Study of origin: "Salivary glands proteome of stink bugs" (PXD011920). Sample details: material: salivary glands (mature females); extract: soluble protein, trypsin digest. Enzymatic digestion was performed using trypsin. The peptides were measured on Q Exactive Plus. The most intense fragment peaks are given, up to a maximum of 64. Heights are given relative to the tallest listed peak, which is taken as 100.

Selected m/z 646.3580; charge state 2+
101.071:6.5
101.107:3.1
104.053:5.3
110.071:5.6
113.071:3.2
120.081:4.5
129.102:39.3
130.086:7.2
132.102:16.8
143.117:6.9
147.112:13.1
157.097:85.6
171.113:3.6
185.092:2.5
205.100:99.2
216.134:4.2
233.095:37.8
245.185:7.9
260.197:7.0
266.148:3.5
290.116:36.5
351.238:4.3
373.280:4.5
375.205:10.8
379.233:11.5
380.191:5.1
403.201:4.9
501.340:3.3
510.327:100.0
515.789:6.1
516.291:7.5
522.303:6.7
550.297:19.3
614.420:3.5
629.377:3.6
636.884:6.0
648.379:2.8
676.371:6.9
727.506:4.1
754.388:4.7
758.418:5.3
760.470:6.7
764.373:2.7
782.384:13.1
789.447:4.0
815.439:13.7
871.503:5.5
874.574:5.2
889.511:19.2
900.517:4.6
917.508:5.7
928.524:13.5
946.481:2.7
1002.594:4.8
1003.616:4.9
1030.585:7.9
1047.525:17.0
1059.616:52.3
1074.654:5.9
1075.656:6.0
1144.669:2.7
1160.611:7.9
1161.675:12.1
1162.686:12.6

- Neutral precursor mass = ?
  Take the m/z, subtract 1.00728, multiply what remains by 2, and you get 1290.701 Da.

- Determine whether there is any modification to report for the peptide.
  None to report.

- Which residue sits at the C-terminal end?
  Leucine or isoleucine, i.e. L/I.

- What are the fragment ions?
  132.10  y1 +I
245.19  y2 +I
510.33  y5 +PPA
760.47  y7 +LH
889.51  y8 +E
1002.59  y9 +I
1059.62  y10 +G
233.10  b2 +TM
290.12  b3 +G
403.20  b4 +I
782.38  b7 +ELH
1047.53  b10 +PPA
1160.61  b11 +I
871.50  y8-H2O
764.37  b7-H2O
205.10  a2
375.21  a4
754.39  a7
143.12  int. GI-CO
171.11  int. GI
266.15  int. PPA
379.23  int. PPAI
380.19  int. ELH
104.05  M immonium
110.07  H immonium

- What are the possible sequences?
  TMGIELHPPAII [firm, 99%]
Likely interfering peptide: KSAEFLLQLLK, charge 2, m/z 645.39; its peaks: y1 147.11, b2 216.13, y2 260.20, y3 373.28, y4 501.34, y5 614.42, y6 727.51, b7 789.45, y7 874.57, b8 917.51, y8 1003.62, b9 1030.59, y9 1074.65